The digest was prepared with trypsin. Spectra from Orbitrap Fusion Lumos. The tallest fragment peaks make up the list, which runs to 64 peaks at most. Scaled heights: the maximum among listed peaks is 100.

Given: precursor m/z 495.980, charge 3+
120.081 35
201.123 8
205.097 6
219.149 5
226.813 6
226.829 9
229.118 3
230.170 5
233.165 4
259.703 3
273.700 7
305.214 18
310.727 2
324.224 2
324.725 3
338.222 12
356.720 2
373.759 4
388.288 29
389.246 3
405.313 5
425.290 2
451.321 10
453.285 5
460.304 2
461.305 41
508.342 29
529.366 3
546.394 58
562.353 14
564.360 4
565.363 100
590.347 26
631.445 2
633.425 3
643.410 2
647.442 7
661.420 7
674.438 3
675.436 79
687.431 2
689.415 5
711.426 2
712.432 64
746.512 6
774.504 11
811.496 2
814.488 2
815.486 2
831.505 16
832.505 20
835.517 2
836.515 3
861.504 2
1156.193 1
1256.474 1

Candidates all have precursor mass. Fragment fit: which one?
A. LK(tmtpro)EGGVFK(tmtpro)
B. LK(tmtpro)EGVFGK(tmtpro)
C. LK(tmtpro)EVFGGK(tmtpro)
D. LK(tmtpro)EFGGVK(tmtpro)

C fits best.

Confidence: secure, 99%
Peak annotations: 451.321 -> y1 | 508.342 -> y2 | 565.363 -> y3 | 712.432 -> y4 | 356.720 -> y4^2 | 811.496 -> y5 | 546.394 -> b2 | 273.700 -> b2^2 | 675.436 -> b3 | 338.222 -> b3^2 | 774.504 -> b4 | 529.366 -> b2-NH3 | 647.442 -> a3 | 746.512 -> a4 | 201.123 -> internal EV-CO | 205.097 -> internal FG | 229.118 -> internal EV | 562.353 -> internal K(tmtpro)E | 643.410 -> internal K(tmtpro)EV-H2O | 661.420 -> internal K(tmtpro)EV | 120.081 -> imm. F | 305.214 -> whole tag